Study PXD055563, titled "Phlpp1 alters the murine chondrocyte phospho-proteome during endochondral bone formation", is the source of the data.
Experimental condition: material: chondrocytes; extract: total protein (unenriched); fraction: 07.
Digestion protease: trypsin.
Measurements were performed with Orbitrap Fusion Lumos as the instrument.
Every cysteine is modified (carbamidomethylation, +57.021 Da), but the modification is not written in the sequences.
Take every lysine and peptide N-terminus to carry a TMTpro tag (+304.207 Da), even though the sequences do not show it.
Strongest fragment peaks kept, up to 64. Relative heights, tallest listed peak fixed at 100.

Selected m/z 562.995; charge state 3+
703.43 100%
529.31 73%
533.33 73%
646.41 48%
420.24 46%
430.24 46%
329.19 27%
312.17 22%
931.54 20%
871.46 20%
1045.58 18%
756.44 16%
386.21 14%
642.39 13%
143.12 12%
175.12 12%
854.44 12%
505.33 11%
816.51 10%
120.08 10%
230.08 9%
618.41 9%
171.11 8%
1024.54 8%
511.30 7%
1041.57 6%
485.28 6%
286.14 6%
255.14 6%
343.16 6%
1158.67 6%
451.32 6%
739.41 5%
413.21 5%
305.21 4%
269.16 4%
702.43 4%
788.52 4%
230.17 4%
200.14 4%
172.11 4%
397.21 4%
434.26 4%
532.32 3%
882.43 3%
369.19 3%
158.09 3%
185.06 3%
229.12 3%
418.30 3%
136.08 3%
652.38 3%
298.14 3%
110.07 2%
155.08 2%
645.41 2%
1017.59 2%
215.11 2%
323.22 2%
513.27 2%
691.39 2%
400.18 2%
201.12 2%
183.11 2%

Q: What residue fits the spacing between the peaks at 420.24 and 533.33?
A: Peak-to-peak difference 113.09; matches leucine or isoleucine (L/I), residue mass 113.08.

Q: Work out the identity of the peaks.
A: 175.12 y1 | 329.19 y3 | 430.24 y4 | 529.31 y5 | 642.39 y6 | 756.44 y7 | 871.46 y8 | 1041.57 y10 | 420.24 b1 | 533.33 b2 | 646.41 b3 | 703.43 b4 | 816.51 b5 | 931.54 b6 | 1045.58 b7 | 1158.67 b8 | 158.09 y1-NH3 | 215.11 y2-NH3 | 312.17 y3-NH3 | 413.21 y4-NH3 | 511.30 y5-H2O | 739.41 y7-NH3 | 854.44 y8-NH3 | 1024.54 y10-NH3 | 505.33 a2 | 618.41 a3 | 788.52 a5 | 1017.59 a7 | 143.12 internal IG-CO | 155.08 internal PG | 171.11 internal IG | 183.11 internal VT-H2O | 201.12 internal VT | 229.12 internal ID | 230.08 internal DN | 286.14 internal GID | 343.16 internal IDN | 400.18 internal GIDN | 305.21 tag ion

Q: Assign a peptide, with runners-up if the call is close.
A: DLIGIDNLVTPGR, probability 99%

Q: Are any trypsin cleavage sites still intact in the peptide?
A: None.

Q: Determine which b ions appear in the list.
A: b1, b2, b3, b4, b5, b6, b7 and b8.

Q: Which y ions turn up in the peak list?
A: y1, y3, y4, y5, y6, y7, y8 and y10.